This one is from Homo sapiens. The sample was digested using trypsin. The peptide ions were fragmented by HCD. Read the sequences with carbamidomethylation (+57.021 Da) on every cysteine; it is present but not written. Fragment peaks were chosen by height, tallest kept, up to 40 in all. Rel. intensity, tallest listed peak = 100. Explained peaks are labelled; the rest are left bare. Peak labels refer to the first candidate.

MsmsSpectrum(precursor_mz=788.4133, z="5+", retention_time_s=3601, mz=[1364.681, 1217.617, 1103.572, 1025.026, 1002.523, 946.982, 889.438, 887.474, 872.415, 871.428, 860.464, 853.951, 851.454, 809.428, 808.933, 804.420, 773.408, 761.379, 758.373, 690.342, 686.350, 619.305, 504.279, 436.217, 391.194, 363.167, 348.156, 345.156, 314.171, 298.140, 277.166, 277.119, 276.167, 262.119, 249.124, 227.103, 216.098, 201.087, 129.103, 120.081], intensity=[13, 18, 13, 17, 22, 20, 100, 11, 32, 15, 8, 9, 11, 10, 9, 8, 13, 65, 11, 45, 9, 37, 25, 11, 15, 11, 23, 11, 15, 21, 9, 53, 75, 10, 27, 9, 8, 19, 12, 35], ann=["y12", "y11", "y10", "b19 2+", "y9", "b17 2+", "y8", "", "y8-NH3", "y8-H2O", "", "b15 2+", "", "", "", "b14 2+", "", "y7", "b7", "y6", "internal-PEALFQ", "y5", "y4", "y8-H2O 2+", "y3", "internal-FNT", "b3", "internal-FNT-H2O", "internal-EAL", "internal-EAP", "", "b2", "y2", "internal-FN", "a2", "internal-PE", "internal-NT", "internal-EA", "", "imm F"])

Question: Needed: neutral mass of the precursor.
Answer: That works out to 3937.030 Da: (m/z − 1.00728) × 5.

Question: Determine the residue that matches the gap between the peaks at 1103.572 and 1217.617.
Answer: It works out to 114.045, which fits asparagine (N) (residue mass 114.043).

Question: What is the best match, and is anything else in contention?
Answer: FEAPEALFQPHLINVEGVGVAELLFNTIQAADIDTR
Est. probability: 0.99

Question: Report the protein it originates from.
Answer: Actin-related protein 2 (ACTR2, P61160), residues 259 to 294.

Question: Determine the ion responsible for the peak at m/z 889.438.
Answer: The signal at m/z 889.438 corresponds to y8, namely the last 8 residues (QAADIDTR), charge 1+.

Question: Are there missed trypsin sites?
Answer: No.

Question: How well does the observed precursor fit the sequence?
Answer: The deviation from the calculated m/z of 788.4125 is +1.0 ppm.